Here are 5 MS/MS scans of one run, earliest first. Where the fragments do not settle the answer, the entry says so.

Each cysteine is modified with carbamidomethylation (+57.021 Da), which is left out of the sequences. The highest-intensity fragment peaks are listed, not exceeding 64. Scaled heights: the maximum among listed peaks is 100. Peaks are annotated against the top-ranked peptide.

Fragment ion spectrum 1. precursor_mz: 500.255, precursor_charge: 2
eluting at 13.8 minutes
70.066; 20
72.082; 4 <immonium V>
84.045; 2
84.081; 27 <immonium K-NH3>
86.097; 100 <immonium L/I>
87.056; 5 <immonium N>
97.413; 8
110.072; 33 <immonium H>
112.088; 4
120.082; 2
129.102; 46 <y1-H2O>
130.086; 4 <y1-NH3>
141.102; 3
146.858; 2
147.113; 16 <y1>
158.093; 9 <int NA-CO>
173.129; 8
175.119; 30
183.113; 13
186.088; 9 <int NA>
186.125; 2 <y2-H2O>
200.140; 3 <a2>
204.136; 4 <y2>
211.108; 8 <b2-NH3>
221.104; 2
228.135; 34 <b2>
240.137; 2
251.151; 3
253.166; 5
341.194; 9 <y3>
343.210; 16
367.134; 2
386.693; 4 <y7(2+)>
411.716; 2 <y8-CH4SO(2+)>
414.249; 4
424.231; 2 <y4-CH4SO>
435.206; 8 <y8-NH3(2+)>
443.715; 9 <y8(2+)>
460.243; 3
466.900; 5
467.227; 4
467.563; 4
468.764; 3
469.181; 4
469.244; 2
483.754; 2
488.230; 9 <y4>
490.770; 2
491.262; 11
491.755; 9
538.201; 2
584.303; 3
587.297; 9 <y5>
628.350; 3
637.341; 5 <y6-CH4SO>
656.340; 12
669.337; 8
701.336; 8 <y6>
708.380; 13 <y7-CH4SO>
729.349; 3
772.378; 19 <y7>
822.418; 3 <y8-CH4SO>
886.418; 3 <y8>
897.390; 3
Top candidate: LNANVM(ox)HGK
Probability correct: 99%
Modifications: oxidation on M6
Formula: C41H70N14O13S
Monoisotopic mass: 998.4967 Da
Explained intensity: 66%
From protein: E3 ubiquitin-protein ligase UBR4 (UBR4, Q5T4S7)
Position in protein: 1580-1588
Species: Homo sapiens

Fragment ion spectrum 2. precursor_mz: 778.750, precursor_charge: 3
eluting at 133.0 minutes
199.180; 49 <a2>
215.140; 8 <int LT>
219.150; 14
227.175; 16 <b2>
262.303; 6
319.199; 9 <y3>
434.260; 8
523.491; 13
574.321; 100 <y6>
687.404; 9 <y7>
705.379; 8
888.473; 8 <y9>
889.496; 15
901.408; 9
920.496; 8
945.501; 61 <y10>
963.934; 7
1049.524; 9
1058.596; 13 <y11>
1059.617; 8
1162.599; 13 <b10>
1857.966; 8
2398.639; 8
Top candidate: ILTSVDQYLELIGNSLPGTTAK isolated at M+1
Probability correct: 70%
Other contenders: ILTSVDQ(deam)YLELIGNSLPGTTAK (15%)
The extra dalton could be deamidation or an isotope peak.
From protein: Protein Niban 2 (NIBAN2, Q96TA1)
Position in protein: 124-145
Species: Homo sapiens

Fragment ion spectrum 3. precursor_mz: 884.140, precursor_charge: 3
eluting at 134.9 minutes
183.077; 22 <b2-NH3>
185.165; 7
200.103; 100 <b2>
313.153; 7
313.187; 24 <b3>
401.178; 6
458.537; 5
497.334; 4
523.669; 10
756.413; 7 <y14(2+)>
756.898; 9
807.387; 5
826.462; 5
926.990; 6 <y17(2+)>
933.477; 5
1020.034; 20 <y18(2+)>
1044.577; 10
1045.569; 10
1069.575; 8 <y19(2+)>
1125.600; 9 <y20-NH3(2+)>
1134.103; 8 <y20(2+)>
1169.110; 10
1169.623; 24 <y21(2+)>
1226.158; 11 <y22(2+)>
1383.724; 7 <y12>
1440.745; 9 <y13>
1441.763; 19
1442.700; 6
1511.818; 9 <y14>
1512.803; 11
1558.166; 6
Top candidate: AQIAQ(deam)VWDLIAGHEAQFGAELLLR
Probability correct: 85%
Modifications: deamidation on Q5
Formula: C121H188N32O35
Monoisotopic mass: 2649.3915 Da
Explained intensity: 66%
From protein: Hemoglobin subunit mu (HBM, Q6B0K9)
Position in protein: 8-31
Species: Homo sapiens

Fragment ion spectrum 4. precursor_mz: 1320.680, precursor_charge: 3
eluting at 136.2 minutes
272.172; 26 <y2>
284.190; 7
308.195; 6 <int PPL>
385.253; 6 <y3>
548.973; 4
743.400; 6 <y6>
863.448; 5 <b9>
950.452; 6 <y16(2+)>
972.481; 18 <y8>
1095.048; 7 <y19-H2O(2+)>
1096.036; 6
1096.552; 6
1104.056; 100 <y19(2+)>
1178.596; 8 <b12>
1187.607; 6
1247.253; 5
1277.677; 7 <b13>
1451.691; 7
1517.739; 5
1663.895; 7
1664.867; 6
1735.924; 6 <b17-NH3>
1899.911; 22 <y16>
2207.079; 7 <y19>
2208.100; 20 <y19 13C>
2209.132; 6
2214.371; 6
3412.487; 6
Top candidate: GPVGNEPLVTDVVLQSFPPLPSCEILDINDEQTLPR isolated at M+1
Probability correct: 90%
Modifications: only the fixed ones
Formula: C175H280N44O58S
Monoisotopic mass: 3958.0034 Da
Explained intensity: 76%
From protein: Kinesin-like protein KIF23 (KIF23, Q02241)
Position in protein: 461-496
Species: Homo sapiens

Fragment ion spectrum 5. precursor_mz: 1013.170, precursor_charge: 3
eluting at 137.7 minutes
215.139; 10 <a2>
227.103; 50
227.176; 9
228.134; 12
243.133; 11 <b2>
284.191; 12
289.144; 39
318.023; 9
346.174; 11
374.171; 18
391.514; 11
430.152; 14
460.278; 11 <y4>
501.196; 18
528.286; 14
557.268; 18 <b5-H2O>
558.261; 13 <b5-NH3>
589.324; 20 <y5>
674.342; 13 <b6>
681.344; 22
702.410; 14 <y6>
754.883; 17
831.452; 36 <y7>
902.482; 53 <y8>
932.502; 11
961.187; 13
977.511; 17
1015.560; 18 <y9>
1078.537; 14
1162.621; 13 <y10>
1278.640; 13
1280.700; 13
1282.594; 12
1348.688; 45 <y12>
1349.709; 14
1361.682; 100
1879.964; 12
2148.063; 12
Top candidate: ELFNAVSGLN(deam)ITADNEADFLAEIEALEK
Probability correct: 45%
Other contenders: ELFNAVSGLNITADN(deam)EADFLAEIEALEK (20%); ELFNAVSGLNITADNEADFLAEIEALEK isolated at M+1 (20%)
From protein: Serine/threonine-protein kinase RIO3 (RIOK3, O14730)
Position in protein: 463-490
Species: Homo sapiens

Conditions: Source species: Homo sapiens. Conditions of this sample: material: cord blood-derived erythroid cells; fraction: SCX fraction 4; method: Q Exactive, label-free. Enzyme used for proteolysis: trypsin. Ions fragmented via HCD.